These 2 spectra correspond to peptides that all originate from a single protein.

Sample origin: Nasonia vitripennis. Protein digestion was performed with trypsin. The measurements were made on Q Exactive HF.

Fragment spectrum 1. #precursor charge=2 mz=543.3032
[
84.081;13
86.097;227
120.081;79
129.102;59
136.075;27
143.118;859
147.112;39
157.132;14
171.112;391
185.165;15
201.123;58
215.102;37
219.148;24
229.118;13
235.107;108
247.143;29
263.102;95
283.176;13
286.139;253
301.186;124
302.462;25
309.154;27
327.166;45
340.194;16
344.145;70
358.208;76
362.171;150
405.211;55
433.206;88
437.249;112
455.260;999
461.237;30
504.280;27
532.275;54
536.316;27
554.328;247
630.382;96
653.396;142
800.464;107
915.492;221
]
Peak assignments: K-NH3 immonium at 84.081 | F immonium at 120.081 | y1-H2O at 129.102 | a2 at 143.118 | y1 at 147.112 | b2 at 171.112 | internal VD at 215.102 | internal FV-CO at 219.148 | internal DF-CO at 235.107 | internal FV at 247.143 | internal DF at 263.102 | y3-H2O at 283.176 | b3 at 286.139 | y3 at 301.186 | internal PGPG at 309.154 | y4-H2O at 340.194 | y4 at 358.208 | internal VDF at 362.171 | a4 at 405.211 | b4 at 433.206 | y5 at 455.260 | internal VDFV at 461.237 | a5 at 504.280 | b5 at 532.275 | y6 at 554.328 | y7 at 653.396 | y8 at 800.464 | y9 at 915.492
Top hit: AVDFVVPGPGK
Posterior probability: 99%

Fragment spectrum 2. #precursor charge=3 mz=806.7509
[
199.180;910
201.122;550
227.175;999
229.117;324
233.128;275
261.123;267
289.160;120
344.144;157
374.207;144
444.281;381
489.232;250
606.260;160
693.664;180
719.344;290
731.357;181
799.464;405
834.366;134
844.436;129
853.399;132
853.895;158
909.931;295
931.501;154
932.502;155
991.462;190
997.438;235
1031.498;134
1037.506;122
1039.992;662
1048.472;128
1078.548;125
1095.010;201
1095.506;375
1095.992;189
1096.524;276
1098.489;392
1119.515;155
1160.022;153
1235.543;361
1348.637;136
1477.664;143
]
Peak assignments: a2 at 199.180 | internal LD-CO at 201.122 | b2 at 227.175 | internal LD at 229.117 | internal PY-CO at 233.128 | internal PY at 261.123 | y2 at 289.160 | internal LPY at 374.207 | internal PYLD at 489.232 | y5 at 606.260 | y17³⁺ at 693.664 | y6 at 719.344 | y18³⁺ at 731.357 | y7 at 834.366 | y14²⁺ at 853.399 | y14²⁺ 13C at 853.895 | y15²⁺ at 909.931 | y16²⁺ at 991.462 | y8 at 997.438 | y17²⁺ at 1039.992 | y18²⁺ at 1096.524 | y9 at 1098.489 | y10 at 1235.543 | y11 at 1348.637 | y12 at 1477.664
Top hit: LILPYLDIELHTYDLGMENR
Posterior probability: 99%

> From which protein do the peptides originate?
Isocitrate dehydrogenase [NADP] (A0A7M7GAJ9).

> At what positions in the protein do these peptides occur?
LILPYLDIELHTYDLGMENR (100-119), AVDFVVPGPGK (211-221).

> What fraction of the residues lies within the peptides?
6% of the protein: 31 of 479 residues.